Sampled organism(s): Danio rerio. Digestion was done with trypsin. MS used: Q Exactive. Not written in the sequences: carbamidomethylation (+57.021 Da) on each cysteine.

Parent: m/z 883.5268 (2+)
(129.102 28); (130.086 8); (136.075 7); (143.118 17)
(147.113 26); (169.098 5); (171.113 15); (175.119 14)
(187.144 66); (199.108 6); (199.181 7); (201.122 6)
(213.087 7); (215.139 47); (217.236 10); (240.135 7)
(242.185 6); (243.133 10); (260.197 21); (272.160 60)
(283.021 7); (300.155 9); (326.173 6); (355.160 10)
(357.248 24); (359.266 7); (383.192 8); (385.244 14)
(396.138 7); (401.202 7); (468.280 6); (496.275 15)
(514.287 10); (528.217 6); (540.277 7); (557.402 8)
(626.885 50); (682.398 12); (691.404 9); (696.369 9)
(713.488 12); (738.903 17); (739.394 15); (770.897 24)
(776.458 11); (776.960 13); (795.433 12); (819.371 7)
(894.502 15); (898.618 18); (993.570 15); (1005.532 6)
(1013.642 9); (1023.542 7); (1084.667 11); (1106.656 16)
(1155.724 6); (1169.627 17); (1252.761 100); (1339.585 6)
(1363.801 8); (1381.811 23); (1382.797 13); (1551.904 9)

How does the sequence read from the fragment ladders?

The precursor, m/z 883.5268 with charge state 2+, has neutral mass 1765.039 Da.

The y ions, taken from the C-terminus, build up from water plus a proton (19.018):
y1 147.113: +128.095 = K
y2 260.197: +113.084 = L/I
y3 359.266: +99.069 = V
y5 557.402: +198.136 = tentatively V + V
y 713.488: +156.086 = maybe R, or G + V; order not shown
y 898.618: +185.130 = maybe G + K; order not shown
y 1013.642: +115.024 = D
y 1084.667: +71.025 = A
y 1155.724: +71.057 = A
y 1252.761: +97.037 = P
y 1381.811: +129.050 = E
y 1551.904: +170.093 = maybe A + V, or G + L/I; order not shown
From the end of the y ladder to the whole peptide (MH+): 214.14 = maybe L/I + T; order not shown

In the b series, reading runs from the N-terminus and begins at a proton (1.007):
b2 215.139: +214.132 = maybe L/I + T; order not shown
b3 272.160: +57.021 = G
b4 385.244: +113.084 = L/I
b5 514.287: +129.043 = E

These singly charged ions give only part of the sequence: [214.132 Da]GLEPAAD[185.130 Da][156.086 Da][198.136 Da]VLK. L = Leu or Ile.

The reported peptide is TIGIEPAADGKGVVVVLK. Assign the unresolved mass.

The gap of 214.132 is TI, calculated 214.132.
The gap of 185.130 is GK, calculated 185.116.
The gap of 156.086 is GV, calculated 156.090.
The gap of 198.136 is VV, calculated 198.137.
Its calculated mass is 1765.035 Da, and the precursor gives 1765.039.

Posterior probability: 99%
Fragment ions: y1-H2O+ (129.102), y1-NH3+ (130.086), internal-IG-CO (143.118), y1+ (147.113), internal-PA (169.098), internal-IG (171.113), a2+ (187.144), b2+ (215.139), internal-PAA (240.135), y2-H2O+ (242.185), internal-IE (243.133), y2+ (260.197), b3+ (272.160), internal-GIE (300.155), internal-PAAD (355.160), a4+ (357.248), y3+ (359.266), b4+ (385.244), b5-H2O+ (496.275), b5+ (514.287), internal-PAADGK (540.277), y5+ (557.402), y13++ (626.885), y14-H2O++ (682.398), y14++ (691.404), y7+ (713.488), y16++ (776.458), y16++ 13C (776.960), y9+ (898.618), y10+ (1013.642), y11+ (1084.667), y12+ (1155.724), y13+ (1252.761), y14-H2O+ (1363.801), y14+ (1381.811), y16+ (1551.904)